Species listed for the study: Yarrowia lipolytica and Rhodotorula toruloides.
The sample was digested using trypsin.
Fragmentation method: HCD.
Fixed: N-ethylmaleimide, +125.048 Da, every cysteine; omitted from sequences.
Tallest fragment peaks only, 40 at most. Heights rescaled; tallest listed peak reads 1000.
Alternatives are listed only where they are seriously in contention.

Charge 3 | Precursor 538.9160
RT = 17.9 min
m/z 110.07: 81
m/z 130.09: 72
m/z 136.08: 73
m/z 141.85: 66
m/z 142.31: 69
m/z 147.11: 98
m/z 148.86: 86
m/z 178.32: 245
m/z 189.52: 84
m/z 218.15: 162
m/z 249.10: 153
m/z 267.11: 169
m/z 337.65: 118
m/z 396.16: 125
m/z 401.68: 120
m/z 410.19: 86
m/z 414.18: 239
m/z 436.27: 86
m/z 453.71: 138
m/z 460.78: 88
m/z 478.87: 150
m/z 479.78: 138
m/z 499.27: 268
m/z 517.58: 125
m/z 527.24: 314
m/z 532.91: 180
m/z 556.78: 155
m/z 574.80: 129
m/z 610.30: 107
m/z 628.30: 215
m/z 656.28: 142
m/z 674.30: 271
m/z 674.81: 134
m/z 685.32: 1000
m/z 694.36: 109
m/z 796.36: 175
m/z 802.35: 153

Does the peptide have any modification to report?
Yes. Mods: oxidation on M5.

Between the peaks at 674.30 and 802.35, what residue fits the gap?
Spacing 128.05 -> glutamine (Q), residue mass 128.06.

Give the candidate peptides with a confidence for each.
EHFLM[+15.9949]QQGEGSHAK (near certain, 99%)

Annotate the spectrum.
110.07 (imm H); 130.09 (y(1)-NH3+); 147.11 (y(1)+); 218.15 (y(2)+); 249.10 (b(2)-H2O+); 267.11 (b(2)+); 337.65 (b(5)++); 396.16 (b(3)-H2O+); 401.68 (b(6)++); 414.18 (b(3)+); 499.27 (y(5)+); 517.58 (p-CH4SO+++); 532.91 (p-H2O+++); 610.30 (y(6)-H2O+); 628.30 (y(6)+); 656.28 (b(5)-H2O+); 674.30 (b(5)+); 674.81 (y(12)++); 685.32 (y(7)+); 796.36 (y(8)-NH3+); 802.35 (b(6)+)

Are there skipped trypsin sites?
No site was missed.

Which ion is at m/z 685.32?
m/z 685.32 is identified as y(7)+, representing the last 7 residues (GEGSHAK), charge 1+.

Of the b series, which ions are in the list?
b2, b3, b5 and b6.

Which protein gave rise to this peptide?
DNA-directed RNA polymerase III subunit RPC3 (Rt10032_c17g5914, A0A511KNH2, Rhodotorula toruloides), residues 181 to 194 (shared; other genes: 1).